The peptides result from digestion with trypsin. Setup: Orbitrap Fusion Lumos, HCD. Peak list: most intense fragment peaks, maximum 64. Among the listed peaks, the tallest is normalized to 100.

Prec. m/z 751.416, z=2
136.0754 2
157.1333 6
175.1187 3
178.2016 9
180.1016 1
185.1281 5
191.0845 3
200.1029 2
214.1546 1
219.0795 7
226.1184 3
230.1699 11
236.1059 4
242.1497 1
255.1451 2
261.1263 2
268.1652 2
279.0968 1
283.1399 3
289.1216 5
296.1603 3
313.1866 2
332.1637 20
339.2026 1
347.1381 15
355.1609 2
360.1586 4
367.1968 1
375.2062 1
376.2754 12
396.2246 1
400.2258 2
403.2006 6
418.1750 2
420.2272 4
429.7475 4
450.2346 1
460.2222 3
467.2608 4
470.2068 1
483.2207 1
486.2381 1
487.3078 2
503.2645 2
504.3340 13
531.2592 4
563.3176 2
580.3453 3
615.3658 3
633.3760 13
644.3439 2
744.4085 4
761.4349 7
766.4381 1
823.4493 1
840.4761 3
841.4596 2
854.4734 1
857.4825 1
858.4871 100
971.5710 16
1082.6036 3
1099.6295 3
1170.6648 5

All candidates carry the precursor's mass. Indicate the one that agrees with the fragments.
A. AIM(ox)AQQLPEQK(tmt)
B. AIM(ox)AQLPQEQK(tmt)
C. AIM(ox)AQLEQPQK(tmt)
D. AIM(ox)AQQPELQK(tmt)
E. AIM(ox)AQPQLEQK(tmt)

B, peptide AIM(ox)AQLPQEQK(tmt). b and y ions matched: 10 for A, 14 for B, 12 for C, 9 for D and 10 for E.

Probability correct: 0.99
Explained peaks: y5 = 858.4871, b3 = 332.1637, y6 = 971.5710, M(ox)AQ internal = 347.1381, y2 = 504.3340, y3 = 633.3760, y1 = 376.2754, whole tag = 230.1699, M(ox)A internal = 219.0795, y4 = 761.4349, b4 = 403.2006, a2 = 157.1333, b2 = 185.1281, y8 = 1170.6648, b5 = 531.2592, y4-NH3 = 744.4085, b5-CH4SO = 467.2608, y5^2+ = 429.7475, IM(ox)AQ internal = 460.2222, y7 = 1099.6295, M(ox)A-CO internal = 191.0845, PQ internal = 226.1184, y7-NH3 = 1082.6036, y3-H2O = 615.3658, y5-H2O = 840.4761, b6-CH4SO = 580.3453, y5-NH3 = 841.4596, b6 = 644.3439, y2-NH3 = 487.3078, a5 = 503.2645, AQL internal = 313.1866, PQE internal = 355.1609, AQ internal = 200.1029, IM(ox) internal = 261.1263, b3-CH4SO = 268.1652, QL internal = 242.1497, a4 = 375.2062, QL-CO internal = 214.1546, PQEQ internal = 483.2207, b4-CH4SO = 339.2026